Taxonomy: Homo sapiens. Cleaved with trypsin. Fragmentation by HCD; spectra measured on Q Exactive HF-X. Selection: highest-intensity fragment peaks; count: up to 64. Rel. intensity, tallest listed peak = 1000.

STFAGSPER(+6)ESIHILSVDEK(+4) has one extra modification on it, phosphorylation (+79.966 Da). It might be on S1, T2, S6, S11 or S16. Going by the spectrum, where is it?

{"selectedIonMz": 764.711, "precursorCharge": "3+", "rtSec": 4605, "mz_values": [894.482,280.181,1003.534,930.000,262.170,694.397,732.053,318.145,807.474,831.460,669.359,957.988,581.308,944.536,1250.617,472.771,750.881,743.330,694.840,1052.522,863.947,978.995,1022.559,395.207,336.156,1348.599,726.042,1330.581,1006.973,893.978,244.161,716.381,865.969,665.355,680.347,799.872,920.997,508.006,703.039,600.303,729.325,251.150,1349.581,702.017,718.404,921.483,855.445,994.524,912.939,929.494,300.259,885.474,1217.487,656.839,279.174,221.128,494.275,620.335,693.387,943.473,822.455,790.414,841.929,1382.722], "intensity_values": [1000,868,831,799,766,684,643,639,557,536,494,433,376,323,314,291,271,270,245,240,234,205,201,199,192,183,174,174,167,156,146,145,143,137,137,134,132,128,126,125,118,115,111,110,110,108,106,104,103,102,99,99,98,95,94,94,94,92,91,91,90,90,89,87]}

Answer: S6 (STFAGS(ph)PER(+6)ESIHILSVDEK(+4)). Looking at b(3) at 336.156, y(17)^2+ at 978.995 and y(18)^2+ at 1052.522, the match is with S6, not with T2. The observation of b(3) at 336.156, y(17)^2+ at 978.995 and y(18)^2+ at 1052.522 is consistent with S6 and inconsistent with S1. Checked against y(12)^2+ at 718.404 and y(14)^2+ at 831.460: S6 fits, no fit for S11.

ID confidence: 99%
Labelled peaks:
mz,ion
251.15,internal-IH
262.17,y(2)-H2O
280.18,y(2)
318.15,b(3)-H2O
336.16,b(3)
395.21,y(3)
472.77,y(8)^2+
494.28,y(4)
581.31,y(5)
694.40,y(6)
702.02,y(18)^3+
718.40,y(12)^2+
732.05,precursor-H3PO4^3+
743.33,b(13)^2+
750.88,b(14)-H3PO4^2+
799.87,b(14)^2+
807.47,y(7)
822.46,y(14)-H2O^2+
831.46,y(14)^2+
865.97,y(15)-H3PO4^2+
894.48,y(16)-H3PO4^2+
930.00,y(17)-H3PO4^2+
943.47,y(16)^2+
944.54,y(8)
957.99,b(18)-H3PO4^2+
979.00,y(17)^2+
1003.53,y(18)-H3PO4^2+
1006.97,b(18)^2+
1052.52,y(18)^2+
1217.49,b(11)-H2O
1250.62,b(12)-H3PO4
1330.58,b(12)-H2O
1348.60,b(12)